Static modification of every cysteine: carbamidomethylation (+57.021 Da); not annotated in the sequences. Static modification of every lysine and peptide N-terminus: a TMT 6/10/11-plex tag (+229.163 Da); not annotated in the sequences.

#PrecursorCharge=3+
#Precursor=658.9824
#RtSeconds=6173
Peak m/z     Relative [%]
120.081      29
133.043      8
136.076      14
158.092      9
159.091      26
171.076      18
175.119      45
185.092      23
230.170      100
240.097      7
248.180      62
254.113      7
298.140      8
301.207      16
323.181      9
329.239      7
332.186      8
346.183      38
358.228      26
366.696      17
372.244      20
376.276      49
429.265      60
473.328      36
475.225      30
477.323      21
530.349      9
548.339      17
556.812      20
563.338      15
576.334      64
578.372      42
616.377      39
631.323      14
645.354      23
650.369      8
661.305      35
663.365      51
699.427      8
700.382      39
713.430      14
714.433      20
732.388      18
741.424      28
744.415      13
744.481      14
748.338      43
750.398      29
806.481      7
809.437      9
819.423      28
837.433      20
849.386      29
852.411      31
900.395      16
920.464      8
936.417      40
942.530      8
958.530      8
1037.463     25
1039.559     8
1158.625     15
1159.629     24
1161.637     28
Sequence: AAGFSSSTTSTSWEGNR
Confidence: 0.99
Other possibilities: none
PTMs: only the fixed ones
Precursor error: -1.4 ppm
Share of listed intensity explained: 52%
Backbone bonds with an ion: 15 of 16
Source protein: ATP-dependent RNA helicase DHX29 (DHX29, Q7Z478)
Residues: 1187-1203
Stretches of unproven order: G15-N16
Peak identities: immonium F 120.081 | y1-NH3 158.092 | immonium W 159.091 | y1 175.119 | cleaved tag 230.170 | b1 301.207 | y3 346.183 | b2 372.244 | b3 429.265 | y4 475.225 | a4 548.339 | b4 576.334 | b5-H2O 645.354 | y5 661.305 | b5 663.365 | b6-H2O 732.388 | y6 748.338 | b6 750.398 | a7 809.437 | b7-H2O 819.423 | b7 837.433 | y7 849.386 | b8-H2O 920.464 | y8 936.417 | y9 1037.463

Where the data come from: The sample was taken from Homo sapiens. The sample: material: lung tissue; clinical group: never-smoker lung adenocarcinoma without EGFR or ALK alteration; extract: tryptic peptides, high-pH reversed-phase fraction, global proteome; fraction: 12. Protease used: trypsin. The instrument in this experiment was Q Exactive; ions were fragmented by HCD.